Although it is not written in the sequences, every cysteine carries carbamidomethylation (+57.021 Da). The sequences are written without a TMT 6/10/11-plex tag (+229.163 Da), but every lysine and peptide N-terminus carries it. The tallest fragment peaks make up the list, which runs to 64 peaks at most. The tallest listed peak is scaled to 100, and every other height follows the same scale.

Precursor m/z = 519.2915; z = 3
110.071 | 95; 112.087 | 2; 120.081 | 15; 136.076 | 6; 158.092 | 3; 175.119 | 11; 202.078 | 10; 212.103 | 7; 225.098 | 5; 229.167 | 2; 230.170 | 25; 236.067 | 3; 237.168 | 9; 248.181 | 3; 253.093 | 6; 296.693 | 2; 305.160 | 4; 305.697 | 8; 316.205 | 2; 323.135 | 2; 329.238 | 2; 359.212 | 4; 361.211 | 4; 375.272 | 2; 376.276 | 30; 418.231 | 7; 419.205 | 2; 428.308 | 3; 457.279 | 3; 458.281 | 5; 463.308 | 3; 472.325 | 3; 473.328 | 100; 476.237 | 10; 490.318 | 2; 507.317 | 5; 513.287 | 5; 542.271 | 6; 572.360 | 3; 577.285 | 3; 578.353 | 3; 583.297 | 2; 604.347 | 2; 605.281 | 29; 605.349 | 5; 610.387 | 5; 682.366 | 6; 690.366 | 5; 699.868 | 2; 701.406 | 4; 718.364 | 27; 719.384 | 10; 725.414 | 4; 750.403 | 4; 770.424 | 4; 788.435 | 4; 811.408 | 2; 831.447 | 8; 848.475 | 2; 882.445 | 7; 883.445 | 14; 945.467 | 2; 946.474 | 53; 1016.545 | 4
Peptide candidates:
* MDEILDHPK (confidence 99%)
Mods: only the fixed ones; Monoisotopic mass: 1554.8482 Da; Source protein: Transcriptional regulator MntR (EU348_11175, A0A411DMW8); Residues: 115-123
Assigned peaks:
110.07: H immonium
225.10: DH-CO internal
230.17: whole tag
237.17: y2 2+
253.09: DH internal
305.70: y3 2+
361.21: b1
376.28: y1
473.33: y2
476.24: b2
513.29: precursor-H2O 3+
542.27: b7 2+
577.29: a3
605.28: b3
610.39: y3
690.37: a4
718.36: b4
725.41: y4
831.45: b5
946.47: b6

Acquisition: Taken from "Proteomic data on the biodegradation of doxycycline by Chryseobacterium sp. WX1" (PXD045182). Organism: Chryseobacterium sp. P567. The sample: strain: WX1; material: cells; time: 24 h; medium: doxycycline degradation medium. Digest: trypsin. Note that the data were acquired on Orbitrap Exploris 480 with HCD fragmentation.